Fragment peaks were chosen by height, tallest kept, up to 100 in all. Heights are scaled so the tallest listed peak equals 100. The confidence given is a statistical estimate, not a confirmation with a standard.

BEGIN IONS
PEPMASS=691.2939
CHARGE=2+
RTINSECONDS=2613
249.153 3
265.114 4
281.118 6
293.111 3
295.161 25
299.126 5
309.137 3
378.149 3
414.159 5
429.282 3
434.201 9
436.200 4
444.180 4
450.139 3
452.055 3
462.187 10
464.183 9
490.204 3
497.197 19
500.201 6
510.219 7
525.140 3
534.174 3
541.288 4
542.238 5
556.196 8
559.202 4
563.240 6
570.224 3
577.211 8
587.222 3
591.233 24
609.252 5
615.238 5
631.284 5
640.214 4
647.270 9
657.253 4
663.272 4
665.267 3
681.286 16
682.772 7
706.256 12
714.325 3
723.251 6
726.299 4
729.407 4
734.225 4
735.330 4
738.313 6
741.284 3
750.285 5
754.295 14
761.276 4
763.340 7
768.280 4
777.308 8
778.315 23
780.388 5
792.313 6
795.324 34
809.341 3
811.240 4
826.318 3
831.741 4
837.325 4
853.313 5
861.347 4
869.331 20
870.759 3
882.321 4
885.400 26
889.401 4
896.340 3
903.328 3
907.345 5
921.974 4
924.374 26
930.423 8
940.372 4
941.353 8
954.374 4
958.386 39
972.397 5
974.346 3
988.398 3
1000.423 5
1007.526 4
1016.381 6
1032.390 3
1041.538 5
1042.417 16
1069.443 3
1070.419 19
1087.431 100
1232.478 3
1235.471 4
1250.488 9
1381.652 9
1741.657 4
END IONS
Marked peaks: y2 +YL 295.161, y7 885.400, y8 +D 1000.423, b4 497.197, b6 +PS 681.286, b7 +N 795.324, b8 +Y 958.386, b9 +E 1087.431, b10 +Y 1250.488, b6-H2O 663.272, b7-H2O 777.308, b7-NH3 778.315, b8-H2O 940.372, b8-NH3 941.353, b9-NH3 1070.419, b10-H2O 1232.478, precursor-NH3++ 682.772, internal YE-CO 265.114, internal YE 293.111, internal DPSN 414.159, internal PSNY 462.187, internal PSNYE 591.233, internal PSNYEY 754.295
Interpretation: FAYDPSNYEYL - 0.99
Molecular formula: C66H84N12O21 | Monoisotopic mass: 1380.5874 Da | Mass error: -10.2 ppm | Explained intensity: 50% | Species: Homo sapiens | Neutral mass: 1380.573 Da

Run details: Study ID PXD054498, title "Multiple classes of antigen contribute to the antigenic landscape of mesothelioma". In terms of species, the sample is from Homo sapiens. Recorded for this sample: material: pleural effusion cells; clinical group: epithelioid malignant pleural mesothelioma; extract: HLA class I peptides (W6/32 immunoprecipitation). Enzyme field: none; sample not digested. The spectra were recorded on Bruker Daltonics timsTOF series.